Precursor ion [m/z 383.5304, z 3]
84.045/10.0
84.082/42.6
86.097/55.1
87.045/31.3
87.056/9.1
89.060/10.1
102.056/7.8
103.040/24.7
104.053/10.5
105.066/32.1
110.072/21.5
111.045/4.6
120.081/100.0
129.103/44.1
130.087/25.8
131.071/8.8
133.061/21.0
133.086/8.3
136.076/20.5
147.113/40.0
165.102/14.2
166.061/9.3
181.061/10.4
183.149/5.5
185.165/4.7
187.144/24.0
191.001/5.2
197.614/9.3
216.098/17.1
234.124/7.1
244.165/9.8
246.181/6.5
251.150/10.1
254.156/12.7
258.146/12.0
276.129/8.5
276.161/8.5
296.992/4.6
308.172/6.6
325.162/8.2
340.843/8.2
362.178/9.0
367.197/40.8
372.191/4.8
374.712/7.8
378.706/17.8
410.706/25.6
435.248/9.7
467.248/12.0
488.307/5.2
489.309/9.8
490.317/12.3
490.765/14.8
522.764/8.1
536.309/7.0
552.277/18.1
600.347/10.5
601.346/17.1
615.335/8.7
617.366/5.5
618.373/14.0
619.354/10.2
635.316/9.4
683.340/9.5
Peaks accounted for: 147.11 -> y1, 536.31 -> y4, 683.34 -> y5, 410.71 -> y6++, 467.25 -> y7++, 216.10 -> b2, 129.10 -> y1-H2O, 130.09 -> y1-NH3, 258.15 -> y2-H2O, 378.71 -> y6-CH4SO++, 435.25 -> y7-CH4SO++, 522.76 -> y8-NH3++, 84.05 -> E-H2O immonium, 84.08 -> K-NH3 immonium, 86.10 -> L/I immonium, 102.06 -> E immonium, 104.05 -> M immonium, 110.07 -> H immonium, 120.08 -> F immonium
Leading candidate: SQIHM(+15.99)FIEK
Confidence in the match: 99%
Elemental formula: C51H81N13O15S | Calculated mass: 1147.5696 Da | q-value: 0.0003 | Protein match: Antiviral helicase SKI2 (SKI2, P35207) | Protein's organism: Saccharomyces cerevisiae | Precursor neutral mass: 1147.569 Da

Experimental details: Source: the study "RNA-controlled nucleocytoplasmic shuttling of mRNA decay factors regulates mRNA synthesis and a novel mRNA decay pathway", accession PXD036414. The material is from Saccharomyces cerevisiae. Recorded for this sample: treatment: anti-FLAG pull-down (bait Xrn1-FLAG); extract: SDS-PAGE in-gel tryptic digest. Enzyme: trypsin. Run on Q Exactive, fragmented with HCD.